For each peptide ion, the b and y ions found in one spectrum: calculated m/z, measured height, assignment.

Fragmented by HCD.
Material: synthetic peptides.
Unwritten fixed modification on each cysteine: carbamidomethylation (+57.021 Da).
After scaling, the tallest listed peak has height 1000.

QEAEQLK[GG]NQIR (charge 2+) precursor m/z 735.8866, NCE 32
175.1190 : 380 = y1
258.1085 : 320 = b2
288.2030 : 120 = y2
329.1456 : 290 = b3
416.2616 : 200 = y3
458.1881 : 100 = b4
530.3045 : 740 = y4
586.2467 : 70 = b5
772.4424 : 1000 = y5
885.5265 : 750 = y6
1013.5851 : 530 = y7
1142.6277 : 430 = y8
1213.6648 : 670 = y9

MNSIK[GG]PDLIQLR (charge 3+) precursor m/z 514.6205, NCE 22
175.1190 : 70 = y1
246.0907 : 450 = b2
265.1765 : 80 = y4^2+
288.2030 : 100 = y2
321.7185 : 50 = y5^2+
333.1227 : 120 = b3
344.6760 : 280 = b5^2+
416.2616 : 560 = y3
427.7584 : 1000 = y7^2+
446.2068 : 100 = b4
507.2579 : 140 = b8^2+
529.3456 : 440 = y4
548.8273 : 600 = y8^2+
563.7999 : 60 = b9^2+
605.3693 : 260 = y9^2+
642.4297 : 200 = y5
648.8853 : 800 = y10^2+
688.3447 : 360 = b5
705.9068 : 560 = y11^2+
757.4567 : 110 = y6
854.5094 : 880 = y7
900.4244 : 40 = b7
1013.5084 : 60 = b8

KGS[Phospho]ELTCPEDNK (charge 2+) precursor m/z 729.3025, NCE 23
147.1128 : 120 = y1
186.1237 : 140 = b2
261.1557 : 1000 = y2
353.1221 : 100 = b3
376.1827 : 220 = y3
482.1646 : 110 = b4
595.2487 : 260 = b5
602.2780 : 710 = y5
696.2964 : 270 = b6
762.3087 : 440 = y6
856.3270 : 540 = b7
863.3564 : 320 = y7
976.4404 : 190 = y8
1082.4224 : 160 = b9
1105.4830 : 140 = y9
1197.4493 : 690 = b10
1272.4813 : 100 = y10
1311.4923 : 60 = b11
1329.5028 : 170 = y11

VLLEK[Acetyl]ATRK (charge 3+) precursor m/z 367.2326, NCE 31
147.1128 : 60 = y1
213.1598 : 130 = b2
303.2139 : 70 = y2
323.2057 : 340 = y5^2+
387.7271 : 260 = y6^2+
404.2616 : 220 = y3
444.2691 : 490 = y7^2+
475.2987 : 670 = y4
500.8111 : 190 = y8^2+
645.4042 : 920 = y5
774.4468 : 1000 = y6
887.5309 : 160 = y7

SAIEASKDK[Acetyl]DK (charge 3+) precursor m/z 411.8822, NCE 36
147.1128 : 300 = y1
159.0764 : 500 = b2
262.1397 : 290 = y2
272.1605 : 20 = b3
338.1872 : 110 = y5^2+
381.7032 : 300 = y6^2+
417.2218 : 260 = y7^2+
432.2453 : 650 = y3
481.7431 : 190 = y8^2+
538.2852 : 60 = y9^2+
547.2722 : 1000 = y4
675.3672 : 330 = y5
762.3992 : 620 = y6
833.4363 : 640 = y7
962.4789 : 400 = y8